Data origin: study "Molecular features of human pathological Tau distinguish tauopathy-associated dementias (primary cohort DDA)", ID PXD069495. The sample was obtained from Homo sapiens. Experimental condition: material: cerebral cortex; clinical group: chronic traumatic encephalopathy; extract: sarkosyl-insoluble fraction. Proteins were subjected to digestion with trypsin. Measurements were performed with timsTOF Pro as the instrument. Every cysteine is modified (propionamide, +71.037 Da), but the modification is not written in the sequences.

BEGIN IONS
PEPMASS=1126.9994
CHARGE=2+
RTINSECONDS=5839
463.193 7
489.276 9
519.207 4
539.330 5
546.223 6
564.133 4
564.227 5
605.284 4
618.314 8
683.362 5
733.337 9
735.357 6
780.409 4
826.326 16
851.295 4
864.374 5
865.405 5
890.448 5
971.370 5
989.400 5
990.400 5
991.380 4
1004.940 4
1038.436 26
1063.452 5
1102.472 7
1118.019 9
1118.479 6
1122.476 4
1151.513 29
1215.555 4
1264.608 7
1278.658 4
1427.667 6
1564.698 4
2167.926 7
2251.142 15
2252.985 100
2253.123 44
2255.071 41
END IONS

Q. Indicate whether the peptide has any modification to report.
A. None to report.

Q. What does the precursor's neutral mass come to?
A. Result 2251.984 Da; calc: (m/z − 1.00728) × 2.

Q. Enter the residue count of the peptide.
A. 18 residues long.

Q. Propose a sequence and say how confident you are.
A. EDFATFDYILCMDESNLR
Conf.: 99%

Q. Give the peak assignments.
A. p at 2252.985 | y9 at 1151.513 | y8 at 1038.436 | b7 at 826.326 | y6 at 733.337 | y4 at 489.276 | y5 at 618.314 | y10 at 1264.608 | b9 at 1102.472 | y11 at 1427.667 | p-17^2 at 1118.479 | b5-18 at 546.223 | b5 at 564.227 | y7 at 864.374 | b8 isotope at 990.400 | b8-18 at 971.370 | b8 at 989.400 | b10 at 1215.555

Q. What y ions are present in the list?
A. y4, y5, y6, y7, y8, y9, y10 and y11.

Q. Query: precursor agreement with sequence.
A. Using the theoretical m/z of 1126.9956, one obtains an error of +3.4 ppm.

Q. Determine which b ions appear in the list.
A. b5, b7, b8, b9 and b10.

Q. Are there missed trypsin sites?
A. No.